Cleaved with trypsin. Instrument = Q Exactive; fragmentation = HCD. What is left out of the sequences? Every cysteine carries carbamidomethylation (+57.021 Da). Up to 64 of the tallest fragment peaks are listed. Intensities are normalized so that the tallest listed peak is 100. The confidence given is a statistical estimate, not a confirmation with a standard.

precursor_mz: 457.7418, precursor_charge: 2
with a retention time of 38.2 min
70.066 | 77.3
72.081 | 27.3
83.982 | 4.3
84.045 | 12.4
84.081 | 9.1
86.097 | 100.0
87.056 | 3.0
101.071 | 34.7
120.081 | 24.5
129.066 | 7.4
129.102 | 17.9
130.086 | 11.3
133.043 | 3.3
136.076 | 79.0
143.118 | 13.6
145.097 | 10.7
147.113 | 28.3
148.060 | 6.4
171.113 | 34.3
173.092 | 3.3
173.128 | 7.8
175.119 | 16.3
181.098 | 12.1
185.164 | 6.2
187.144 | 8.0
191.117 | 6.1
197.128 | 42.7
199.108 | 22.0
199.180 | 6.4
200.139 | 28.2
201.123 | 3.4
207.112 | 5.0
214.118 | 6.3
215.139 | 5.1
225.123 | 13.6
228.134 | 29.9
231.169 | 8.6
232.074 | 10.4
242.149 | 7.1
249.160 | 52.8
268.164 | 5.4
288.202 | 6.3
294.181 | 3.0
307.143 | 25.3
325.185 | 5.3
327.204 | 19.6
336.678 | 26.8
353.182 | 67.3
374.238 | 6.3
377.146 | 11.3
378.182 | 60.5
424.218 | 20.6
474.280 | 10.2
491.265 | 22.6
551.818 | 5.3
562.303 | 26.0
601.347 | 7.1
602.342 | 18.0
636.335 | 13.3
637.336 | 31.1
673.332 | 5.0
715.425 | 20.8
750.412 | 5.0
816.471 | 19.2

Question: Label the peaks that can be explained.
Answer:
mz,ion
147.113,y1 +K
307.143,y2 +C
378.182,y3 +A
491.265,y4 +I
562.303,y5 +A
225.123,b2 +[Gln->pyro-Glu]-QI
353.182,b3 +Q
424.218,b4 +A
129.102,y1-18
130.086,y1-17
673.332,y6-17
207.112,b2-18
84.045,a1
197.128,a2
325.185,a3
84.081,K-17 immonium
86.097,L/I immonium
101.071,Q immonium
133.043,C(cam) immonium

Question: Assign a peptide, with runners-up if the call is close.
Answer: [Gln->pyro-Glu]-QIQAIACK
ID confidence: very high
Competing matches: n/a

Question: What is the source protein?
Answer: Triosephosphate isomerase (PSYICH_LOCUS10982, A0A9P0GCX0), residues 151 to 158.